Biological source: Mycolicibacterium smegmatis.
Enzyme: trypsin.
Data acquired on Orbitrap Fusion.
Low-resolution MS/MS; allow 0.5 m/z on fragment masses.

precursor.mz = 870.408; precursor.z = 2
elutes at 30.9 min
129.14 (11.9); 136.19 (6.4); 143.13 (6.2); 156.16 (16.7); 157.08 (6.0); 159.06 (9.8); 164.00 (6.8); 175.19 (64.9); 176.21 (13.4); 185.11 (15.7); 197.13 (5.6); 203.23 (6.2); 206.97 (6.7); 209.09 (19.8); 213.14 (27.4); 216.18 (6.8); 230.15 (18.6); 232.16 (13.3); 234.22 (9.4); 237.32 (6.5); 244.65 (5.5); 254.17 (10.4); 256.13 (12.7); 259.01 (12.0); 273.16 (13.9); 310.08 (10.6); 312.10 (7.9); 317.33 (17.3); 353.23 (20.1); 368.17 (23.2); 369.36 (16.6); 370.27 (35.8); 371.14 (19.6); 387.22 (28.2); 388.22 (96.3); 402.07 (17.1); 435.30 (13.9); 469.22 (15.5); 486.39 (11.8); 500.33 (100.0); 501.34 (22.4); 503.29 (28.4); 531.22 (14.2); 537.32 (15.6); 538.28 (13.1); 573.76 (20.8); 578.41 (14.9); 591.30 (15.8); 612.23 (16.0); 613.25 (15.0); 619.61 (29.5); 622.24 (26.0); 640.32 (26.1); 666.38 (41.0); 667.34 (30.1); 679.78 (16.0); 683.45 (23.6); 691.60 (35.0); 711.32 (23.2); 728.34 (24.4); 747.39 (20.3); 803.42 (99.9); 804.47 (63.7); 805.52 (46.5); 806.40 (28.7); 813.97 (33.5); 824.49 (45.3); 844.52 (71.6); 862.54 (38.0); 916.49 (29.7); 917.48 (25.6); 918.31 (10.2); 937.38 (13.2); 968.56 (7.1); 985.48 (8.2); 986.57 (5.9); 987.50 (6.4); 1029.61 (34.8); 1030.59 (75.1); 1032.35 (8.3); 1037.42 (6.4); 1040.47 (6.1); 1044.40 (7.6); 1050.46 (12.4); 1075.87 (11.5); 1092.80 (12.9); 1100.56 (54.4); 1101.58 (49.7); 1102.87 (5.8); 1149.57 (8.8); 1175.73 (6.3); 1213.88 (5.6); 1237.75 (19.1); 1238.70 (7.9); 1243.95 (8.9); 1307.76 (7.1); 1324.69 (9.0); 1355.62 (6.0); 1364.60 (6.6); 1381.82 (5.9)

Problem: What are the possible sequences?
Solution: DNEGSHALIHYDNVR
ID confidence: near certain

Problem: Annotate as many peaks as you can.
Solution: 136.19 imm Y; 175.19 y1; 213.14 b2-NH3; 230.15 b2; 370.27 y3-H2O; 388.22 y3; 503.29 y4 or b5; 612.23 a6; 619.61 y10++ or b11++; 622.24 b6-H2O; 640.32 b6; 666.38 y5; 691.60 y12++; 711.32 b7; 803.42 y6; 804.47 y6 isotope; 824.49 b8; 916.49 y7; 937.38 b9; 1029.61 y8; 1100.56 y9; 1237.75 y10; 1238.70 y10 isotope; 1307.76 y11-NH3; 1324.69 y11; 1381.82 y12